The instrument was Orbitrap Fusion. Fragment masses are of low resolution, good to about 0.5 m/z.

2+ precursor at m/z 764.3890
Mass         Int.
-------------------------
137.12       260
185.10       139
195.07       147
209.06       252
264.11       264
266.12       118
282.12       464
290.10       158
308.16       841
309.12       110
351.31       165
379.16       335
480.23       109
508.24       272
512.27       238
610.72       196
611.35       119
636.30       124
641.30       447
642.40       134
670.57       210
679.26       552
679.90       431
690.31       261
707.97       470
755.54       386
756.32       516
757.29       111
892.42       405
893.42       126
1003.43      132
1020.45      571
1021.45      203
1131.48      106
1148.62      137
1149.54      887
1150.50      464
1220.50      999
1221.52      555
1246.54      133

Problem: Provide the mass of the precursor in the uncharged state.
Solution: 1526.763 Da [(m/z − 1.00728) × 2].

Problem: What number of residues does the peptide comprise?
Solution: 13 residues long.

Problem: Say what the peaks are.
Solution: {"y1": 185.10, "y2-H2O": 264.11, "y2": 282.12, "b3-H2O": 290.10, "b3": 308.16, "a4": 351.31, "b4": 379.16, "a5": 480.23, "b5": 508.24, "y4": 512.27, "y10^2": 610.72, "b6": 636.30, "y5": 641.30, "y5 M+1": 642.40, "y11^2": 679.26, "y12^2": 707.97, "parent-H2O^2": 755.54, "y6": 756.32, "y6 M+1": 757.29, "y7": 892.42, "y7 M+1": 893.42, "y8-NH3": 1003.43, "y8": 1020.45, "y8 M+1": 1021.45, "y9-H2O": 1131.48, "y9": 1149.54, "y9 M+1": 1150.50, "y10": 1220.50, "y10 M+1": 1221.52, "b11": 1246.54}

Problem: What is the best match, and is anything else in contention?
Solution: LGHAEQK(+8.01)DEMVPR(+10.01)
Probability: 0.99

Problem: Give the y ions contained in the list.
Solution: y1, y2, y4, y5, y6, y7, y8, y9, y10, y11 and y12.

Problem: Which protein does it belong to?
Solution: Protein RCC2 (RCC2, Q9P258), residues 362 to 374.